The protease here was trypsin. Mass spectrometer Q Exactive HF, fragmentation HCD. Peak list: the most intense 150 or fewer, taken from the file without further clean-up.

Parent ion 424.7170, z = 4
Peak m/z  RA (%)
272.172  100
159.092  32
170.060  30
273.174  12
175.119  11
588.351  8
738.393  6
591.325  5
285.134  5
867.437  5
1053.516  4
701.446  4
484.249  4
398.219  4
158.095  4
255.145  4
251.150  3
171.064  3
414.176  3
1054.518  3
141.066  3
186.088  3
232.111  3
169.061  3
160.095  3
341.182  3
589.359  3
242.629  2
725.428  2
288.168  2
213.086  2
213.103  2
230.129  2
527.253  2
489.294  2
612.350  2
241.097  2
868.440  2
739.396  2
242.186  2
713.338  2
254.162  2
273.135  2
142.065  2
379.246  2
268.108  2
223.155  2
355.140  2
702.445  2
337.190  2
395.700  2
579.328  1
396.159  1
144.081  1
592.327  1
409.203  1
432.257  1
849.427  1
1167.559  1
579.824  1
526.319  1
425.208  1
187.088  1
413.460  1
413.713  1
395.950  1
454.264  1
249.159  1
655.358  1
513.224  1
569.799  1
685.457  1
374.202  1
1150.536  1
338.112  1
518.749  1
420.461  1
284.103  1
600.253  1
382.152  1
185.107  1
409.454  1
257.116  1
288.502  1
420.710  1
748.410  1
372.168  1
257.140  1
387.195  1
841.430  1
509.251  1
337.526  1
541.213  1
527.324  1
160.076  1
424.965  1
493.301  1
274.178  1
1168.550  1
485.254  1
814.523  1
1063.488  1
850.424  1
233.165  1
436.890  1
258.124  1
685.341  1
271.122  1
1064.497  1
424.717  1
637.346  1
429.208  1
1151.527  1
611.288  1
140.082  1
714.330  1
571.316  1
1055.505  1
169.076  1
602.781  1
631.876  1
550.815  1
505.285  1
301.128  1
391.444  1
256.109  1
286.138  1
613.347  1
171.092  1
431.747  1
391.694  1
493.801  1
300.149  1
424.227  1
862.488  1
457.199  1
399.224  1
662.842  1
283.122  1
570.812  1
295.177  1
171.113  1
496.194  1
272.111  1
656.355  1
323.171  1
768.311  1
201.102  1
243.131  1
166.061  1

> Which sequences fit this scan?
WANWEFHLKPDPR (prob. 99%)

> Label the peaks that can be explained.
y1 (175.119), y2 (272.172), y3 (387.195), y4 (484.249), y4++ (242.629), y5 (612.350), y6 (725.428), y7 (862.488), y7++ (431.747), y7+++ (288.168), y8++ (505.285), y8+++ (337.190), y9++ (569.799), y10++ (662.842), b2 (258.124), b3 (372.168), y1-NH3 (158.095), y2-H2O (254.162), y2-NH3 (255.145), b3-NH3 (355.140), a2 (230.129), precursor-NH3++++ (420.461), precursor++++ (424.717), int. AN (186.088), int. PD (213.086), int. HL-CO (223.155), int. LK (242.186), int. HL (251.150), int. FH-CO (257.140), int. NW-CO (273.135), int. FH (285.134), int. NW (301.128), int. KPD (341.182), int. HLK (379.246), int. FHL (398.219), int. EFH (414.176), int. LKPD (454.264), int. WEFH (600.253), immonium W (159.092), immonium W 13C (160.095), y4++ 13C (243.131), y2 13C (273.174), y2 13C2 (274.178), int. FH 13C (286.138), y7+++ 13C (288.502), y8+++ 13C (337.526), int. FHL 13C (399.224), precursor-NH3++++ 13C (420.710), precursor++++ 13C (424.965), y4 13C (485.254)

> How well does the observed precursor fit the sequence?
The error is +4.2 ppm relative to the theoretical m/z of 424.7152.

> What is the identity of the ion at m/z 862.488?
Ion: y7. m/z: 862.488. Corresponds to the last 7 residues (HLKPDPR), charge 1+.

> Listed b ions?
b2 and b3.

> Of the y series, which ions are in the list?
y1, y2, y3, y4, y5, y6, y7, y8, y9 and y10.